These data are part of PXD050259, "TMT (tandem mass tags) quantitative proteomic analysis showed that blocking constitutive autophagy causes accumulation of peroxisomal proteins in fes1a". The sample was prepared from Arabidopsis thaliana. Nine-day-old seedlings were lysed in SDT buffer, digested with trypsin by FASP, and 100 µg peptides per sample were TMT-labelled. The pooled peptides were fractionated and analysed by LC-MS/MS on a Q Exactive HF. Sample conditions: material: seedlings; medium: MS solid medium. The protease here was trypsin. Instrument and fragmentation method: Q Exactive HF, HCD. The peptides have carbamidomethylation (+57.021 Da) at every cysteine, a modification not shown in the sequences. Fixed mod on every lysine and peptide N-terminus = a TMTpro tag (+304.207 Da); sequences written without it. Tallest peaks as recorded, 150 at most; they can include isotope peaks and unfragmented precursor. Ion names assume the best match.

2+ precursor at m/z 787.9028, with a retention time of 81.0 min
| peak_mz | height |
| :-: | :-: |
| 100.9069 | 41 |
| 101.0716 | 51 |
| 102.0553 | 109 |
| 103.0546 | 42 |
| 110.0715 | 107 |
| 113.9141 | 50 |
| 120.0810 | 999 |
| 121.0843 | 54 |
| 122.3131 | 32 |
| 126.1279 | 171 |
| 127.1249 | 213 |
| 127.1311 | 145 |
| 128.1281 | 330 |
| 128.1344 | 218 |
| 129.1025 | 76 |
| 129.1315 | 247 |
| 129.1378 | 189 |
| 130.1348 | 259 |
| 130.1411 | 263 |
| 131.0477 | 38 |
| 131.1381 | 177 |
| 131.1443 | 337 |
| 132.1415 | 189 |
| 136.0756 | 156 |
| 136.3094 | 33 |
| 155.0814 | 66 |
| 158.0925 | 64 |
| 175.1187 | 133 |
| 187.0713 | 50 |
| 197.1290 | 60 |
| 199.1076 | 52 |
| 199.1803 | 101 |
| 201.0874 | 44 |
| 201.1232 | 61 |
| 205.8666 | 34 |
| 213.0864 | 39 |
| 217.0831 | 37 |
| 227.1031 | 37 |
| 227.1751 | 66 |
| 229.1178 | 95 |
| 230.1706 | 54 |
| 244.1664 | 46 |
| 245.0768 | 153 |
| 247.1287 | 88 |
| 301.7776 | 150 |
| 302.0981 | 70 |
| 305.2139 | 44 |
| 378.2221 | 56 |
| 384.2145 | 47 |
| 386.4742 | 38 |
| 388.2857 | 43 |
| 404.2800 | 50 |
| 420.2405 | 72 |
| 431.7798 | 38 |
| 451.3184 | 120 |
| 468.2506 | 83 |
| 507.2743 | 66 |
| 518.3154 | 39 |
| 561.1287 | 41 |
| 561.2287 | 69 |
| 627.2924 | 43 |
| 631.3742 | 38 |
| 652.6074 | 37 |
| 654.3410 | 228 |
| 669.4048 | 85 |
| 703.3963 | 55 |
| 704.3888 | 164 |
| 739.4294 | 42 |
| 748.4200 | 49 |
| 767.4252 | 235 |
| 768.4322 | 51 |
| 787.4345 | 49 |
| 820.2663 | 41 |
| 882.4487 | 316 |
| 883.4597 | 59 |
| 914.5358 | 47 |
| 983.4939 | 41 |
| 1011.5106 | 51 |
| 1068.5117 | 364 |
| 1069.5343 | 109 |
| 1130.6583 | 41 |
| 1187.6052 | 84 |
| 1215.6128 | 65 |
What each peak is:
* 102.06 = immonium E
* 120.08 = immonium F
* 121.08 = immonium F 13C
* 126.13 = reporter
* 127.12 = reporter
* 127.13 = reporter
* 128.13 = reporter
* 128.13 = reporter
* 129.13 = reporter
* 129.14 = reporter
* 130.13 = reporter
* 130.14 = reporter
* 131.14 = reporter
* 131.14 = reporter
* 132.14 = reporter
* 187.07 = int. EG
* 199.18 = int. IL-CO
* 217.08 = int. DE-CO
* 227.18 = int. IL
* 229.12 = y2-H2O+
* 245.08 = int. DE
* 247.13 = y2+
* 302.10 = int. DEG
* 305.21 = tag ion
* 420.24 = b1+
* 507.27 = b2+
* 654.34 = b3+
* 739.43 = a4+
* 767.43 = b4+
* 768.43 = b4+ 13C
* 882.45 = b5+
* 883.46 = b5+ 13C
* 1068.51 = b7+
First choice: DSFLDEGFILD
ID confidence: very high, 99%
Mods: only the fixed ones
Theoretical neutral mass: 1573.7836 Da
Intensity explained: 66%
Backbone bonds with an ion: 7 of 10
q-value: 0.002
From protein: T-complex protein 1 subunit beta (CCT2, Q940P8)
Protein's organism: Arabidopsis thaliana
Termini: one end was not made by the enzyme